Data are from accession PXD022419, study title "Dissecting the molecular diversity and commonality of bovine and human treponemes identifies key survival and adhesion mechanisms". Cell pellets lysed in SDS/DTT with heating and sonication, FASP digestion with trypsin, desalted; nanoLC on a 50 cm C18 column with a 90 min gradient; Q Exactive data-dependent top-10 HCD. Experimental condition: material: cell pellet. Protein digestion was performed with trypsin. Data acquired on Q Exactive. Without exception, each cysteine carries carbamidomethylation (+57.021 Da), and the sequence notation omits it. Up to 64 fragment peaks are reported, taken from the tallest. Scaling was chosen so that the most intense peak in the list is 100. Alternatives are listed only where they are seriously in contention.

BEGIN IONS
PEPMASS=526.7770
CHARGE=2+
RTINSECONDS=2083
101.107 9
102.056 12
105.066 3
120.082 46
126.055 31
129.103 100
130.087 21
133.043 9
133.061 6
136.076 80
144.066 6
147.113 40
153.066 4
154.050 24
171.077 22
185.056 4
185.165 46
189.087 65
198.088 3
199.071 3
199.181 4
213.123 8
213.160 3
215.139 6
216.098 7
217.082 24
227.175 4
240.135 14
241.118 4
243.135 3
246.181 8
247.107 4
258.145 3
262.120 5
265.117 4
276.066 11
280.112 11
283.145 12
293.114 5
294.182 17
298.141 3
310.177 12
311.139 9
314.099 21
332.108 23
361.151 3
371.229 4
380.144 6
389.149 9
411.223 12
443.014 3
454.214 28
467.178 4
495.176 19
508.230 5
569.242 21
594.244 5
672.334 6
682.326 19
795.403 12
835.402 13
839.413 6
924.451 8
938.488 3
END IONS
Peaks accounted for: 147.113 [y(1)], 294.182 [y(2)], 454.214 [y(3)], 569.242 [y(4)], 682.326 [y(5)], 795.403 [y(6)], 924.451 [y(7)], 258.145 [b(2)], 371.229 [b(3)], 129.103 [y(1)-H2O], 130.087 [y(1)-NH3], 240.135 [b(2)-H2O], 241.118 [b(2)-NH3], 101.107 [a(1)], 389.149 [IDC internal], 102.056 [imm(E)], 120.082 [imm(F)], 133.043 [imm(C(cam))]
Sequences that fit:
1. KEIIDCFK (prob. 0.99)
Mods: only the fixed ones
Error: +2.1 ppm
Explained intensity: 40%
Backbone bonds with an ion: 7 of 7
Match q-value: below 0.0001
Protein: Transcription elongation factor GreA (greA, A0A0B7GV08)
Location: 261-268
Probable co-eluting peptide: SEYFNTYK [z=2] - 217.082 [b(2)], 310.177 [y(2)], 380.144 [b(3)], 411.223 [y(3)], 672.334 [y(5)], 835.402 [y(6)]